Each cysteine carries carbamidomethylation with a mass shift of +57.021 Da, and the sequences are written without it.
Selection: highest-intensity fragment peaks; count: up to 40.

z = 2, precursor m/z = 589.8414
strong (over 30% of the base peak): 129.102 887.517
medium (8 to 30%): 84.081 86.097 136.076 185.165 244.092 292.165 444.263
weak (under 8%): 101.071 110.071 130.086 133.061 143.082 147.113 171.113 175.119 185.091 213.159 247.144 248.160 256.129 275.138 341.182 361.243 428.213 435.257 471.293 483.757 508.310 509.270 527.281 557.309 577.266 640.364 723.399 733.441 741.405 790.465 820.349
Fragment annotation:
* 129.102 = y1-H2O
* 887.517 = y9
* 84.081 = imm K-NH3
* 292.165 = b2
* 86.097 = imm L/I
* 444.263 = y9(2+)
* 136.076 = imm Y
* 147.113 = y1
* 527.281 = PGTTAV internal
* 428.213 = PGTTA internal
* 790.465 = y8
* 275.138 = b2-NH3
* 130.086 = y1-NH3
* 508.310 = y10(2+)
* 435.257 = y9-H2O(2+)
* 256.129 = PGT internal
* 248.160 = y2
* 361.243 = y3
* 733.441 = y7
Putative IDs: {"YKPGTTAVLTK": "near certain, 99%"}
PTMs: none
Mass error: -2.1 ppm
Share of listed intensity explained: 76%
Bond coverage: 7 of 10
From protein: Proteasome subunit beta (PSMB10, A0A671VLI8)
Precursor neutral mass: 1177.668 Da
Order not fixed by the main ion series: T5-V8

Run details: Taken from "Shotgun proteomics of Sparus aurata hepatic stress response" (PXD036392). The analysed material came from Sparus aurata. The sample: material: liver; trial: net handling; time: 45 days. Protease for the digest: trypsin. MS/MS acquired on Q Exactive.